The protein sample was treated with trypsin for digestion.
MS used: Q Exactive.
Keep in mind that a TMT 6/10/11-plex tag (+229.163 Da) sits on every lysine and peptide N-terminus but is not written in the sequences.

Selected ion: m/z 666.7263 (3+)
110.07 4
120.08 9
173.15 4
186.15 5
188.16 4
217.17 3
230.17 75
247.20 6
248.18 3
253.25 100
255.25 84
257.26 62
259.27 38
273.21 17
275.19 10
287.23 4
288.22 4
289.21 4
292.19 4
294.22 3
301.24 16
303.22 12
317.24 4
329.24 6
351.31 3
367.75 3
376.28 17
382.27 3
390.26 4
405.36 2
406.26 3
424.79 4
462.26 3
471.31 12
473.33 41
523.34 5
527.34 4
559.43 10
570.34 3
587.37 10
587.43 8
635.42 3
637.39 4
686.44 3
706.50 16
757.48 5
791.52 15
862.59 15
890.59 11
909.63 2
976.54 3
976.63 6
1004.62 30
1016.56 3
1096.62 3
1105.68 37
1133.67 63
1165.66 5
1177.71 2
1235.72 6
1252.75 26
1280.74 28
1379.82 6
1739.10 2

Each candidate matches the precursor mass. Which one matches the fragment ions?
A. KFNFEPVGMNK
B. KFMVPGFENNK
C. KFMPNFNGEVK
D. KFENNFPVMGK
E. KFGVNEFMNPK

Select E (KFGVNEFMNPK). Count the b and y ions that match: 4 for A, 4 for B, 4 for C, 4 for D and 11 for E.

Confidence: 90%
Interpreted peaks: immonium F at 120.08, cleaved tag at 230.17, b1^2 at 294.22, b2^2 at 367.75, y1 at 376.28, y2 at 473.33, a1 at 559.43, y3-NH3 at 570.34, y3 at 587.37, b1 at 587.43, a2 at 706.50, b3 at 791.52, a4 at 862.59, b4 at 890.59, a5 at 976.63, b5 at 1004.62, a6 at 1105.68, b6 at 1133.67, a7 at 1252.75, b7 at 1280.74